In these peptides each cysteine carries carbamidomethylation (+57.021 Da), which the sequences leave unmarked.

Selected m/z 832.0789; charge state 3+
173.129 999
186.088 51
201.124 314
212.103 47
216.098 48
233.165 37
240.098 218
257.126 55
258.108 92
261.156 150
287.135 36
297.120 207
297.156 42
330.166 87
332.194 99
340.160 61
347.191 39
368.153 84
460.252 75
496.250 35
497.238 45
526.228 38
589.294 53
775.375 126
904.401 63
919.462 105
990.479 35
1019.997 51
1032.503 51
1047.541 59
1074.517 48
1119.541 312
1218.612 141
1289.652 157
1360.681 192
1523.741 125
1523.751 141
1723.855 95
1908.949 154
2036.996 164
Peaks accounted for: y(3) at 261.16 | y(4) at 332.19 | y(5) at 460.25 | y(6) at 589.29 | y(7) at 775.38 | y(9) at 1032.50 | y(10) at 1119.54 | y(11) at 1218.61 | y(12) at 1289.65 | y(13) at 1360.68 | y(14) at 1523.75 | y(16) at 1723.86 | y(17)++ at 919.46 | y(18) at 1908.95 | y(20) at 2037.00 | b(2) at 201.12 | b(3) at 330.17 | y(21)-NH3++ at 1074.52 | b(5)-H2O at 497.24 | a(2) at 173.13 | QG internal at 186.09 | NT internal at 216.10 | EQ-H2O internal at 240.10 | QGA internal at 257.13 | EQ internal at 258.11 | ANT internal at 287.14
Rank 1: SIEQGAANTVYAAVSKEWEQAGGK (firm)
PTMs: none
Calculated mass: 2493.2136 Da
Precursor error: +0.5 ppm
Explained intensity: 81%
Bonds covered: 17 of 23
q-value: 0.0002
Neutral mass: 2493.215 Da
Order taken from the database: S1-I2, G5-A6, T9-V10, K16-E17, G22-K24

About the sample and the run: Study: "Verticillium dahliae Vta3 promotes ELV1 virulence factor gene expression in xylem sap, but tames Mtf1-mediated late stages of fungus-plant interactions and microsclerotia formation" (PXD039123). The sample was taken from Verticillium dahliae JR2. Conditions of this sample: strain: JR2; material: mycelium; medium: potato dextrose medium; time: 5 days growth; extract: GFP-Trap pull-down eluate. The proteins were cleaved with trypsin. The experiment used Q Exactive HF as its mass spectrometer. Fragment m/z values are singly charged equivalents where a charge could be assigned, and as recorded otherwise.